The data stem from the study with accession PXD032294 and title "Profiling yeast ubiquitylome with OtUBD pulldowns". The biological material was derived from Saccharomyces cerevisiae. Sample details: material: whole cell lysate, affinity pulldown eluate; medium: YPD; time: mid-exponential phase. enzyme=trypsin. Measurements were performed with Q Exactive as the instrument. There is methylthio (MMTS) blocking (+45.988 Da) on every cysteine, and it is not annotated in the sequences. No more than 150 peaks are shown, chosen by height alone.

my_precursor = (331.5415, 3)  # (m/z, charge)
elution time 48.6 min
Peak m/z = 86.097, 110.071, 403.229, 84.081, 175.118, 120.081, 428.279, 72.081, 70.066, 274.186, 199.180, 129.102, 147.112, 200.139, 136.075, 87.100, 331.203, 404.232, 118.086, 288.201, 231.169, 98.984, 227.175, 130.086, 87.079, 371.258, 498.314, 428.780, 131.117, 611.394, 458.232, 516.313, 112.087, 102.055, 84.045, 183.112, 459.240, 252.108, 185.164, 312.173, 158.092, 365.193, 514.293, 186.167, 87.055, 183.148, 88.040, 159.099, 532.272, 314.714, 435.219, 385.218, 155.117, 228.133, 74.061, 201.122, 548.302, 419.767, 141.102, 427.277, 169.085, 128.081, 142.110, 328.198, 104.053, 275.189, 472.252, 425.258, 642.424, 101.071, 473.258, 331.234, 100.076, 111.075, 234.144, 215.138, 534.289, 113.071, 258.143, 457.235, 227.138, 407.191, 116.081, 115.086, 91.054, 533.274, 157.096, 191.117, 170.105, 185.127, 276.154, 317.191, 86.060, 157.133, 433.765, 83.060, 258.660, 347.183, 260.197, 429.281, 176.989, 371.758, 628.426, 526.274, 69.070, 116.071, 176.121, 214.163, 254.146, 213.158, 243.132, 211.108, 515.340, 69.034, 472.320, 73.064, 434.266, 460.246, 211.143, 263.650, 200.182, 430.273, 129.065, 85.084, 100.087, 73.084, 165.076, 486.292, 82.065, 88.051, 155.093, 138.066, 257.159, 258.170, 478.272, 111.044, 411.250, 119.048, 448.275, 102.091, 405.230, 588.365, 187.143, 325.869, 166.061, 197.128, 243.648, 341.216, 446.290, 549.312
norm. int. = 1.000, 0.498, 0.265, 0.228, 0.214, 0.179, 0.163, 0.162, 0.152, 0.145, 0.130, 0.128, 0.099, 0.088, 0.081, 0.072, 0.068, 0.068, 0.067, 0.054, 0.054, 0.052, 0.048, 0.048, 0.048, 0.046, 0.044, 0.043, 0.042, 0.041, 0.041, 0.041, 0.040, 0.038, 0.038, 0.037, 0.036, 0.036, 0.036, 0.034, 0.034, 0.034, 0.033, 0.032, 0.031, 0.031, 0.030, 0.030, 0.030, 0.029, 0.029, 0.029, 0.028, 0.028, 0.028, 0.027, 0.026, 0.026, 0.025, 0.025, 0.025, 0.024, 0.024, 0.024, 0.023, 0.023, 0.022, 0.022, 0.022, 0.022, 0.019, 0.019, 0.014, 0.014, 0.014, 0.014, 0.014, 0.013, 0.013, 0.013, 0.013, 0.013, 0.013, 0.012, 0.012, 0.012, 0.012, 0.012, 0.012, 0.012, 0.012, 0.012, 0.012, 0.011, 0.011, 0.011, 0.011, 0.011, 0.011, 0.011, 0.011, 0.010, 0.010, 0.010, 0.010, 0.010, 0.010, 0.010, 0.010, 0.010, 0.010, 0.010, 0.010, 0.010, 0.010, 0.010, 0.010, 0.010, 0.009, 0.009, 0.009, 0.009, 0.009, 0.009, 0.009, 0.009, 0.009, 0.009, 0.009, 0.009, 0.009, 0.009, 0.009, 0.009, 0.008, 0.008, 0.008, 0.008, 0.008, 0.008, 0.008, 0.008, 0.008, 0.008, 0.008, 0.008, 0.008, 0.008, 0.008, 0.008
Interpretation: HNILALRR
P(correct): 95%
PTMs: none | Formula: C43H77N17O10 | Theoretical neutral mass: 991.6039 Da | Error: -1.3 ppm | Measured neutral mass: 991.603 Da | Residues the ladder does not order: L6-R7
Annotated peaks:
| m/z | ion |
|---|---|
| 86.097 | imm L/I |
| 87.055 | imm N |
| 87.100 | imm L/I 13C |
| 110.071 | imm H |
| 111.075 | imm H 13C |
| 112.087 | imm R-NH3 |
| 158.092 | y1-NH3 |
| 175.118 | y1 |
| 176.121 | y1 13C |
| 252.108 | b2 |
| 314.714 | y5++ |
| 325.869 | prec-NH3+++ |
| 341.216 | internal NIL |
| 347.183 | b3-H2O |
| 365.193 | b3 |
| 371.258 | y6++ |
| 371.758 | y6++ 13C |
| 419.767 | y7-NH3++ |
| 427.277 | y3-NH3 |
| 428.279 | y7++ |
| 428.780 | y7++ 13C |
| 429.281 | y7++ 13C2 |
| 478.272 | b4 |
| 498.314 | y4-NH3 |
| 515.340 | y4 |
| 549.312 | b5 |
| 611.394 | y5-NH3 |
| 628.426 | y5 |